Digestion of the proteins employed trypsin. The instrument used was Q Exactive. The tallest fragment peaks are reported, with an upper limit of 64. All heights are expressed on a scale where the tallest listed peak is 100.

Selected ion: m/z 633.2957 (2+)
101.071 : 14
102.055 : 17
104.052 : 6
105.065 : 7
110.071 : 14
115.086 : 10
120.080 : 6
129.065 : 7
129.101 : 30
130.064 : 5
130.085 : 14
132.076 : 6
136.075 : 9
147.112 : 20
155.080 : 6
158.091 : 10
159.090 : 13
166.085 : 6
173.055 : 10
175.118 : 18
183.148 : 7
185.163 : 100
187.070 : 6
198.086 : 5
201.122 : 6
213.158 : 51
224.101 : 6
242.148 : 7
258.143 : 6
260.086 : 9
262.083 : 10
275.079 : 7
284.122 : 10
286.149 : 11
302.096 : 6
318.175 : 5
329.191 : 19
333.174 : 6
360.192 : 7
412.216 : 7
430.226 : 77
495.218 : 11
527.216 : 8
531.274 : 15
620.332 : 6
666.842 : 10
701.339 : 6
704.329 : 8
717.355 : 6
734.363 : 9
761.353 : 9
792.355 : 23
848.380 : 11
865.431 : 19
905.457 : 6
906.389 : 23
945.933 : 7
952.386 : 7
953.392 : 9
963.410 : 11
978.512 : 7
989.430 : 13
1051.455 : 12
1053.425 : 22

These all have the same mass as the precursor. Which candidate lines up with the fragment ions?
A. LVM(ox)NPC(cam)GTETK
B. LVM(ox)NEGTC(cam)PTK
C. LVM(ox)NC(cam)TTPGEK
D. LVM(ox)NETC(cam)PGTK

LVM(ox)NC(cam)TTPGEK, option C. In terms of matched b and y ions, the counts are 7 for A, 8 for B, 10 for C and 8 for D.

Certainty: 99%
Peak labels: a2 185.163; y4 430.226; b2 213.158; y1-H2O 129.101; y7 792.355; y8 906.389; y9 1053.425; y1 147.112; imm(E) 102.055; y5 531.274; y1-NH3 130.085; y9-CH4SO 989.430; y9-CH4SO²⁺ 495.218; internal PGE 284.122; internal M(ox)N 262.083; y9²⁺ 527.216; b3 360.192; internal NC(cam) 275.079; y4-H2O 412.216; y2-H2O 258.143; internal PG 155.080; y3 333.174; internal GE 187.070; imm(M) 104.052